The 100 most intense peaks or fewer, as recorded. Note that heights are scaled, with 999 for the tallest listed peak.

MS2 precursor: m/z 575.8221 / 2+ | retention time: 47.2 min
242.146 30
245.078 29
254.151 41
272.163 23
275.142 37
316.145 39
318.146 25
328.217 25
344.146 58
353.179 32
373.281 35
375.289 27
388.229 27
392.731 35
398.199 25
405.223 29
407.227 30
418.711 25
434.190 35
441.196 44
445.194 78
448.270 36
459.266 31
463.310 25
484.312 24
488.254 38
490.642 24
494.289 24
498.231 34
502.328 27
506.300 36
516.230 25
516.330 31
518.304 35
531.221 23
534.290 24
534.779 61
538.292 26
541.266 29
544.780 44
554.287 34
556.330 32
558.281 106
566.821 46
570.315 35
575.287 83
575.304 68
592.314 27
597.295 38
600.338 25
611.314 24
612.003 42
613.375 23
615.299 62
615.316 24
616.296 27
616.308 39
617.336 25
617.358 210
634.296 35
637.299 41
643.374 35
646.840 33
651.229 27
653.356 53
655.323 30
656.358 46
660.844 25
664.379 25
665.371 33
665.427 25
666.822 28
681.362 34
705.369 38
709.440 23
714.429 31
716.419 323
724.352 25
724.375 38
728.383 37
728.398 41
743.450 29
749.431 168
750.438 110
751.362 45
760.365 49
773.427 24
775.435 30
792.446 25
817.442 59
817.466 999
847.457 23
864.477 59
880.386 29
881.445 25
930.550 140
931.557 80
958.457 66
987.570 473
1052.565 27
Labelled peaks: y3 +LLK 373.281, y4 +E 502.328, y6 +VD 716.419, y7 +T 817.466, y8 +I 930.550, y9 +G 987.570, y9++ 494.289, b5 534.290, y4-H2O 484.312, a5 506.300, precursor-H2O++ 566.821, int. DE 245.078, int. VDE 344.146, int. TVDE 445.194, y8 isotope 931.557
Interpretation: YGITVDELLK (99%)
Modifications: none | Elemental formula: C53H87N11O17 | Calculated mass: 1149.6281 Da | Share of listed intensity explained: 41% | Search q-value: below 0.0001 | Order not fixed by the main ion series: L8-K10

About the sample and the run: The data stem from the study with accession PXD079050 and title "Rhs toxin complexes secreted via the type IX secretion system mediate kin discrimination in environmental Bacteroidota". Organism(s): Chryseobacterium nematophagum. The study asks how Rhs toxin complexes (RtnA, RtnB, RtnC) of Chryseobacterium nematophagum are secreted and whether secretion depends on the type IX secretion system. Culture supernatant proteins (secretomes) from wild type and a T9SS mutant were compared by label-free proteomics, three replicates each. Recorded for this sample: material: culture supernatant (secreted proteins); time: overnight culture; extract: TCA precipitation. Digestion of the proteins employed trypsin. Mass spectrometer: timsTOF HT.